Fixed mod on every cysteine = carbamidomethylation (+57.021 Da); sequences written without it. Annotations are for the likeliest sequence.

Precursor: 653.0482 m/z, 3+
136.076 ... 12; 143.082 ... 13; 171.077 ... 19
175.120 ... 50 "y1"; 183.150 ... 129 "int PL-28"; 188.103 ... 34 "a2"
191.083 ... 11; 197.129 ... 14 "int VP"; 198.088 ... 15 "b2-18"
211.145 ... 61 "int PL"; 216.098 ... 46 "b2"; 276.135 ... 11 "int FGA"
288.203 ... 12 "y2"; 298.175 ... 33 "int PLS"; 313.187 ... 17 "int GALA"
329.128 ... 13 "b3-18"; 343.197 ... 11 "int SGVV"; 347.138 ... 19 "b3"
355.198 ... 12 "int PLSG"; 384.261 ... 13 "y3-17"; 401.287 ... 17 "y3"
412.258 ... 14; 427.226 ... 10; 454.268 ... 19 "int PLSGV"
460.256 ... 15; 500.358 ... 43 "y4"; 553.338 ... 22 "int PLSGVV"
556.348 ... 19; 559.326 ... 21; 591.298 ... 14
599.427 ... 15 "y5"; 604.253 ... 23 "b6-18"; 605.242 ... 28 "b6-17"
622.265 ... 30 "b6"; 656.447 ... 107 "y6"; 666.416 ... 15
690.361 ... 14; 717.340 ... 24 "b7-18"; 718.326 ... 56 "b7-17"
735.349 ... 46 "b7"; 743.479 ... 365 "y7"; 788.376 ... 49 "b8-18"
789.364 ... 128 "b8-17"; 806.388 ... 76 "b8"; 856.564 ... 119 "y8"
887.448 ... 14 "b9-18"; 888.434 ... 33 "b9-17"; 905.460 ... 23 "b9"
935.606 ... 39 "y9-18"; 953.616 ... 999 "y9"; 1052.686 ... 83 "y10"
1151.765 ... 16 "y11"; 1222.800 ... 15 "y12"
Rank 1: NTMFGALAVVPLSGVVLLR, probability 99%
Monoisotopic mass: 1956.1230 Da
Precursor mass error: -0.1 ppm
Matched intensity: 94%
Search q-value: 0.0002
Measured neutral mass: 1956.123 Da
Order not fixed by the main ion series: N1-T2, F4-A6

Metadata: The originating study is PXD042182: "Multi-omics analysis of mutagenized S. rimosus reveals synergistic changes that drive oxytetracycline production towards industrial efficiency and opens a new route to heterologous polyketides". Source species: Streptomyces rimosus subsp. rimosus. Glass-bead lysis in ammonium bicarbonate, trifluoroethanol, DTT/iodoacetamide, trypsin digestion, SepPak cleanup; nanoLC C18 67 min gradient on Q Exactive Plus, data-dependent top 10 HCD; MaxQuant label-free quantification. The sample: material: cells. The enzyme used for digestion was trypsin. Charge deconvolution was applied to those fragments whose charge was readable.